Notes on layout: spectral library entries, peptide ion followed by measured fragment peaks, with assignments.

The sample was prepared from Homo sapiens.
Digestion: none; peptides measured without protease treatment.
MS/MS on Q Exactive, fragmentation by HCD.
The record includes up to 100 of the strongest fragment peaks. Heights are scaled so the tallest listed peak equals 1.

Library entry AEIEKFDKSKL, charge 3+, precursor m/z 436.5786
97.069: 0.04; 97.076: 0.01; 102.049: 0.01; 102.055: 0.36 [immonium E]; 102.091: 0.05; 104.071: 0.05; 110.060: 0.01; 118.087: 0.01; 120.081: 0.04 [immonium F]; 122.081: 0.09;
123.117: 0.04; 127.087: 0.01; 128.070: 0.01; 129.102: 0.60; 132.102: 0.13 [y1]; 138.055: 0.02; 155.082: 0.26; 156.065: 0.01; 173.092: 1.00 [a2]; 187.071: 0.01;
197.129: 0.05; 198.125: 0.01 [internal-KS-H2O]; 201.087: 0.54 [b2]; 215.119: 0.01; 215.139: 0.24 [internal-EI-CO]; 216.133: 0.07 [internal-KS]; 225.123: 0.02 [internal-EI-H2O]; 238.165: 0.01 [y4++]; 240.134: 0.14 [internal-EK-H2O]; 243.134: 0.18 [internal-EI];
258.144: 0.03 [internal-EK]; 260.198: 0.07 [y2]; 293.068: 0.03; 314.169: 0.03 [b3]; 334.726: 0.03; 335.228: 0.09; 335.731: 0.18; 344.230: 0.01 [internal-KSK]; 347.228: 0.08 [y3]; 362.102: 0.09;
367.714: 0.06; 369.212: 0.03 [y6++]; 369.885: 0.05 [y9+++]; 391.197: 0.03 [internal-KFD]; 401.220: 0.03; 406.896: 0.22; 412.903: 0.02 [y10+++]; 423.232: 0.04; 423.728: 0.02; 424.572: 0.03;
424.749: 0.04 [y7-NH3++]; 424.904: 0.04; 432.235: 0.05; 433.261: 0.24 [y7++]; 459.258: 0.03 [internal-DKSK]; 475.324: 0.10 [y4]; 478.233: 0.03 [internal-FDKS]; 479.774: 0.03; 480.270: 0.01; 488.777: 0.32 [y8-H2O++];
497.782: 0.31 [y8++]; 502.229: 0.01; 518.294: 0.02 [internal-IEKF]; 519.295: 0.03 [internal-KFDK]; 536.312: 0.03; 544.294: 0.08; 545.319: 0.06 [y9-H2O++]; 545.818: 0.06 [y9-H2O++ isotope]; 553.297: 0.09 [b5-H2O]; 554.234: 0.01;
554.324: 0.73 [y9++]; 554.414: 0.01; 559.319: 0.01; 562.301: 0.03; 571.331: 0.02; 579.815: 0.01 [b10-H2O++]; 588.814: 0.03 [b10++]; 590.352: 0.07 [y5]; 597.818: 0.08; 600.830: 0.01;
601.329: 0.01; 606.326: 0.07; 609.841: 0.17 [y10-H2O++]; 618.845: 0.23 [y10++]; 629.325: 0.02; 633.326: 0.04; 644.360: 0.03; 648.328: 0.02; 687.395: 0.03; 734.415: 0.04;
737.418: 0.23 [y6]; 744.339: 0.01; 759.387: 0.03; 761.424: 0.01; 847.502: 0.01 [y7-H2O]; 848.450: 0.03; 863.461: 0.04; 865.514: 0.19 [y7]; 976.549: 0.02 [y8-H2O]; 994.557: 0.11 [y8]
Probability correct: 99%

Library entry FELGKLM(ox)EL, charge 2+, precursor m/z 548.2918
84.045: 0.05 [immonium E-H2O]; 84.081: 0.04 [immonium K-NH3]; 86.097: 0.55 [immonium L/I]; 88.040: 0.01; 89.060: 0.05; 91.053: 0.02; 101.071: 0.03; 102.055: 0.11 [immonium E]; 102.092: 0.07; 104.071: 0.03;
110.072: 0.03; 118.086: 0.04; 119.050: 0.01; 120.072: 0.01; 120.081: 1.00 [immonium F]; 122.081: 0.05; 129.102: 0.11; 130.065: 0.02; 131.071: 0.02; 132.102: 0.18 [y1];
133.086: 0.06; 136.075: 0.05; 141.066: 0.02; 147.102: 0.09; 159.077: 0.02; 166.054: 0.01; 166.086: 0.05; 173.092: 0.01; 183.149: 0.02; 184.169: 0.01;
185.093: 0.02; 186.091: 0.07; 186.124: 0.03 [internal-GK]; 187.071: 0.03; 189.088: 0.03; 197.129: 0.03; 201.087: 0.02; 201.123: 0.02; 203.103: 0.12; 203.139: 0.03;
213.087: 0.02; 215.139: 0.05; 217.082: 0.03; 219.133: 0.02; 229.118: 0.02; 231.096: 0.13; 243.134: 0.13 [y2-H2O]; 249.123: 0.82 [a2]; 261.127: 0.03 [internal-LM(ox)]; 277.091: 0.02;
277.118: 0.62 [b2]; 294.058: 0.02; 299.208: 0.04 [internal-LGK]; 326.171: 0.02; 334.138: 0.02; 390.169: 0.03 [y3-H2O]; 390.209: 0.02; 394.282: 0.02; 408.181: 0.07 [y3]; 410.236: 0.04 [y7++];
412.292: 0.05 [internal-LGKL]; 425.153: 0.02; 433.158: 0.02; 446.244: 0.02 [internal-GKLM(ox)]; 491.172: 0.03; 495.330: 0.03; 516.294: 0.02 [precursor-CH4SO++]; 521.265: 0.05 [y4]; 559.326: 0.06; 575.288: 0.03;
578.355: 0.02; 624.379: 0.04; 635.290: 0.02; 642.385: 0.06 [y6-CH4SO]; 649.353: 0.04 [y5]; 660.381: 0.02; 670.364: 0.02; 688.370: 0.13 [y6-H2O]; 706.380: 0.27 [y6]; 755.464: 0.14 [y7-CH4SO];
799.401: 0.02; 801.457: 0.04 [y7-H2O]; 819.464: 0.54 [y7]; 821.458: 0.04; 835.432: 0.02 [b7]; 866.510: 0.02; 876.419: 0.01; 884.508: 0.02 [y8-CH4SO]; 930.499: 0.05 [y8-H2O]; 948.502: 0.09 [y8];
964.479: 0.03 [b8]
Probability correct: 99%